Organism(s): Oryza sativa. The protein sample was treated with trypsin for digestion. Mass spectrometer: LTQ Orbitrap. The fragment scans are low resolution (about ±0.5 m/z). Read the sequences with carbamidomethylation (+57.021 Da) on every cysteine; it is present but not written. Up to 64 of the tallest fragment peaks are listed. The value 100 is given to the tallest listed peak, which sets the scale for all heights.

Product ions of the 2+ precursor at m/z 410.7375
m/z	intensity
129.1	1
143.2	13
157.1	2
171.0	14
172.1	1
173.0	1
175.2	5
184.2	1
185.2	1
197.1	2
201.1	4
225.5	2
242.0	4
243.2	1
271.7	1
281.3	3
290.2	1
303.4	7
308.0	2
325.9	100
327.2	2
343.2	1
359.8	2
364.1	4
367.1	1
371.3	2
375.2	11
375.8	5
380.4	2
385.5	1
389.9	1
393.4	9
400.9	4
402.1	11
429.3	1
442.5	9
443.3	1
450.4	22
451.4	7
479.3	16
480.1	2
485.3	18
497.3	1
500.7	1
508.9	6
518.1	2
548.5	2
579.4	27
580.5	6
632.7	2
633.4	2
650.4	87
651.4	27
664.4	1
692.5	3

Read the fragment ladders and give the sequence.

The precursor at m/z 410.7375, charge 2+, has a neutral mass of 819.460 Da.

y ions: C-terminus first, starting mass water plus a proton (19.018):
y1 175.2: +156.2 = R
y2 303.4: +128.2 = K/Q
y3 450.4: +147.0 = F
y4 579.4: +129.0 = E
y5 650.4: +71.0 = A
Intact peptide (MH+) less the final y ion: 170.1 = perhaps A + V, or G + L/I (order unknown)

b series from the N-terminal end, starting value H+ (1.007):
b2 171.0: +170.0 = perhaps A + V, or G + L/I (order unknown)
b4 371.3: +200.3 = perhaps A + E, or L/I + S, or T + V (order unknown)
From the final b ion to the whole peptide (MH+ minus water): 431.2 = a gap (residues unknown)

These steps get as far as [170.0]AEF(K/Q)R, leaving the gaps open.

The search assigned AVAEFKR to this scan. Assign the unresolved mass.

AV weighs 170.106, for the gap of 170.0.
Peptide mass: 819.460 Da (calculated).

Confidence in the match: 0.99
Peak assignments:
ion	m/z
y(5)^2+	325.9
y(5)	650.4
y(4)	579.4
y(5) isotope	651.4
y(3)	450.4
b(2)	171.0
a(2)	143.2
y(6)^2+	375.2
parent-H2O^2+	402.1
y(3) isotope	451.4
y(2)	303.4
y(4) isotope	580.5
y(1)	175.2
b(4)	371.3
y(5)-NH3	633.4